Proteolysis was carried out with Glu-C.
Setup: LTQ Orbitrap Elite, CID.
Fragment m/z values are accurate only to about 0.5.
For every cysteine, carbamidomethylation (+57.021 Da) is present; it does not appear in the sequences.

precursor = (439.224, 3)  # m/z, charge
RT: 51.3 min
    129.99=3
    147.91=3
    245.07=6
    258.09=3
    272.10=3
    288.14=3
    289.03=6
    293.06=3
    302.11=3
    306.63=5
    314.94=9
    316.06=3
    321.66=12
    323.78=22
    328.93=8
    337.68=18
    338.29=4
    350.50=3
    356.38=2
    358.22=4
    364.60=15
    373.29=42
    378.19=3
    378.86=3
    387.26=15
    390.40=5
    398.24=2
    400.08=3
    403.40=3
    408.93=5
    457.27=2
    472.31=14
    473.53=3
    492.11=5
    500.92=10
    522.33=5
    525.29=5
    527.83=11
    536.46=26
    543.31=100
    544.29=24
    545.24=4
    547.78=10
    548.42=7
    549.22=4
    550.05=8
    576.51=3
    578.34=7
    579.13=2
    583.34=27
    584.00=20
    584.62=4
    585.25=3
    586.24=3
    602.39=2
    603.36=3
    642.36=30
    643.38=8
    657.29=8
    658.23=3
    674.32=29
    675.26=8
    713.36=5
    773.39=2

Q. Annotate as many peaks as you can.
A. 245.07: y2 +PE, 472.31: y4 +RA, 543.31: y5 +A, 642.36: y6 +V, 321.66: y6 2+, 713.36: y7 +A, 550.05: y10 2+ +AKW, 578.34: y11 2+ +G, 289.03: b3 +CGA, 603.36: b5 +KW, 674.32: b6 +A, 337.68: b6 2+, 773.39: b7 +V, 387.26: b7 2+, 500.92: b9 2+ +AR, 536.46: b10 2+ +A, 525.29: y5-H2O, 544.29: y5 isotope, 643.38: y6 isotope, 675.26: b6 isotope

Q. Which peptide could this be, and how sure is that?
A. CGAKWAVARAPE 99%

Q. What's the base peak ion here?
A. The ion y5 gives the peak at m/z 543.31; it corresponds to the last 5 residues (ARAPE), charge 1+.

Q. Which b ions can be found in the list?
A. b3, b5, b6, b7, b9 and b10.